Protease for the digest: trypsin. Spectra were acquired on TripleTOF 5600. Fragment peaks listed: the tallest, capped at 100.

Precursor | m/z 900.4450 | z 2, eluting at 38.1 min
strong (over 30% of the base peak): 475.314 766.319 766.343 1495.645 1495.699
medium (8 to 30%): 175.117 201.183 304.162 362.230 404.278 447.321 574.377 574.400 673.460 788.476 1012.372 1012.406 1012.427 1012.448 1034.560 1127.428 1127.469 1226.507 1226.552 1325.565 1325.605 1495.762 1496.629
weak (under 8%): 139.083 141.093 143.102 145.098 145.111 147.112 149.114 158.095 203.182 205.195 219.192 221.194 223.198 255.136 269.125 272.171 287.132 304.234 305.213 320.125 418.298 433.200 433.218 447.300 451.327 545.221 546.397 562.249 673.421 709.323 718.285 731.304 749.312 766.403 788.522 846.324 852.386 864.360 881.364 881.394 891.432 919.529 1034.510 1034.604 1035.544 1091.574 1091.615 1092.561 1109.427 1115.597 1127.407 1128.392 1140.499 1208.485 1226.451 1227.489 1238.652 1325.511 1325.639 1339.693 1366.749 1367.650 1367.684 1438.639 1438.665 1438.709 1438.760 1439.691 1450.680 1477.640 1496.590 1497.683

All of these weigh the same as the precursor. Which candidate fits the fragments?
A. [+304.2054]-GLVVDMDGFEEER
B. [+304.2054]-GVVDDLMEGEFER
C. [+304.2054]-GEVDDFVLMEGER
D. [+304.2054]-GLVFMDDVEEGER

Option A, [+304.2054]-GLVVDMDGFEEER.

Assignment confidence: very high, 99%
Peak labels:
158.095 y1-NH3
175.117 y1
287.132 y2-NH3
304.162 y2
305.213 cleaved tag
320.125 internal DGF
362.230 b1
433.200 y3
447.321 a2
475.314 b2
545.221 y4-NH3
546.397 a3
562.249 y4
574.377 b3
673.460 b4
709.323 y5
749.312 y6-NH3
766.343 y6
788.476 b5
881.364 y7
891.432 prec-H2O(2+)
919.529 b6
1012.406 y8
1034.560 b7
1091.574 b8
1109.427 y9-H2O
1127.428 y9
1208.485 y10-H2O
1226.507 y10
1238.652 b9
1325.565 y11
1339.693 a10
1367.684 b10
1438.639 y12